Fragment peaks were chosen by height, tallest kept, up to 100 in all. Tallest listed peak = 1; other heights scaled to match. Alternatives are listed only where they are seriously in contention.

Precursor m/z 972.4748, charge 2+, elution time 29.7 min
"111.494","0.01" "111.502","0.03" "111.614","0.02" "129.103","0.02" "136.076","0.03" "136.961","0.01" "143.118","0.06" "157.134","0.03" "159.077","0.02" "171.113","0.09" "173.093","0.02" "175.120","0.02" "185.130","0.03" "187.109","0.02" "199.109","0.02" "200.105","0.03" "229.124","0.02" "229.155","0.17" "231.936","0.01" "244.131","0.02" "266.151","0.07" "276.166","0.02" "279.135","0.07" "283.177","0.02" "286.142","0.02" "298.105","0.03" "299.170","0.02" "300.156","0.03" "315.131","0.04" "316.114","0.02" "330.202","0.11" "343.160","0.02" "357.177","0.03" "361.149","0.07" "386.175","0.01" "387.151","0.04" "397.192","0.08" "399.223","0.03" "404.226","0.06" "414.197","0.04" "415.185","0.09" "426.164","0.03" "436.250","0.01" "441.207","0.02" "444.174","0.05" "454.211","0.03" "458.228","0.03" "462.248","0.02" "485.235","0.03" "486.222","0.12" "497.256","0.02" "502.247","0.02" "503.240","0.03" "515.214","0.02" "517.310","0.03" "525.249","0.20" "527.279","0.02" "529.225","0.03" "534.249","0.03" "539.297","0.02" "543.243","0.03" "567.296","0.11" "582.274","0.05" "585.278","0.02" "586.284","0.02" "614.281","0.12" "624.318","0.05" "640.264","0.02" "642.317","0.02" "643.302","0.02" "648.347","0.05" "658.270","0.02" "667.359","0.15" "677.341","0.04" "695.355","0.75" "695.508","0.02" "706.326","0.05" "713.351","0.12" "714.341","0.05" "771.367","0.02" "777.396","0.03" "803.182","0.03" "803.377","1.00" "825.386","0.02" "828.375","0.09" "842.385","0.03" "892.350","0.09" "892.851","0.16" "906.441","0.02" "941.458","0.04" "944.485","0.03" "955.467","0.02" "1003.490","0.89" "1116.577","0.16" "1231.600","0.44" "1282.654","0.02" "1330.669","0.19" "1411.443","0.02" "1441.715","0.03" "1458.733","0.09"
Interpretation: AVEN[Deamidated]AQVDIPEEMIQTR (confident, 98%)
PTMs: deamidation on N4
Chemical formula: C81H134N22O31S
Calculated monoisotopic mass: 1942.9306 Da
Error: +2.3 ppm
Share of listed intensity explained: 41%
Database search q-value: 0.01
Assignments:
| m/z | ion |
|---|---|
| 175.12 | y1+ |
| 276.17 | y2+ |
| 404.23 | y3+ |
| 517.31 | y4+ |
| 648.35 | y5+ |
| 777.40 | y6+ |
| 906.44 | y7+ |
| 1003.49 | y8+ |
| 502.25 | y8++ |
| 1116.58 | y9+ |
| 1231.60 | y10+ |
| 1330.67 | y11+ |
| 1458.73 | y12+ |
| 171.11 | b2+ |
| 300.16 | b3+ |
| 415.19 | b4+ |
| 486.22 | b5+ |
| 614.28 | b6+ |
| 713.35 | b7+ |
| 828.38 | b8+ |
| 941.46 | b9+ |
| 1441.72 | y12-NH3+ |
| 143.12 | a2+ |
| 458.23 | a5+ |
| 586.28 | a6+ |
| 298.11 | int(EN[Deamidated]A-H2O) |
| 299.17 | int(AQV) |
| 315.13 | int(N[Deamidated]AQ) |
| 316.11 | int(EN[Deamidated]A) |
| 343.16 | int(QVD) |
| 414.20 | int(N[Deamidated]AQV) |
| 444.17 | int(EN[Deamidated]AQ) |

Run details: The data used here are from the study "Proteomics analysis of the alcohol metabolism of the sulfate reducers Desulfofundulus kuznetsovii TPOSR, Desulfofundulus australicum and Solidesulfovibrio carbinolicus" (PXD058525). Experimental condition: organism: Desulfofundulus kuznetsovii; strain: TPOSR; material: cells; genotype: wild type; treatment: electron donor: lactate (control); dose: 20 mM; time: mid-exponential phase; setting: 55 °C. The sample was digested using trypsin. The mass spectrometer used was Orbitrap Exploris 480, with HCD as the fragmentation method.